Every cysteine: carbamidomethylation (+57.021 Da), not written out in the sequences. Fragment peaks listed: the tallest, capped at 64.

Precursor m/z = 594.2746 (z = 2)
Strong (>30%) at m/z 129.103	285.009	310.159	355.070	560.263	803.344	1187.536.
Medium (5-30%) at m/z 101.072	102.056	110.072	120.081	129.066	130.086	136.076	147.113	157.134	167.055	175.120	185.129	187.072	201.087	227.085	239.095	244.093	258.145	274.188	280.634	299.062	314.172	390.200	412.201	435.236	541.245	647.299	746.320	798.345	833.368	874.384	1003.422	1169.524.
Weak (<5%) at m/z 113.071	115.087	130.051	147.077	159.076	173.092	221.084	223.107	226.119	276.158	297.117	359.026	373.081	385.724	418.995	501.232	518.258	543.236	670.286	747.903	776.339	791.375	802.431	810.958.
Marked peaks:
- y1 +R, 175.120
- y4 +PQC, 560.263
- y6 +GE, 746.320
- y7 +G, 803.344
- y8 +A, 874.384
- y9 +E, 1003.422
- b2 +LA, 185.129
- b3 +E, 314.172
- y4-NH3, 543.236
- a2, 157.134
- GGE internal, 244.093
- Imm-Q, 101.072
- Imm-E, 102.056
Candidates: {"LAEAGGEPQCR": "99%"}
PTMs: only the fixed ones
Molecular formula: C47H78N16O18S
Theoretical neutral mass: 1186.5401 Da
Precursor mass error: -4.6 ppm
Matched intensity: 26%
Cleavages seen: 6 of 10
Protein: Dynein heavy chain, putative (Tb11.01.3010, Q383F6)
Protein positions: 1936-1946
Organism: Trypanosoma brucei
Stretches of unproven order: L1-A2, G6-E7, P8-C10

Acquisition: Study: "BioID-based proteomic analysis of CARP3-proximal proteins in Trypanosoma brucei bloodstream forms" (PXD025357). Species sampled: Trypanosoma brucei. Experimental condition: material: cells; time: bloodstream form. Proteins were digested with trypsin. Mass spectrometer used: Q Exactive. Fragment peaks have been charge-reduced to 1+ wherever their charge could be determined.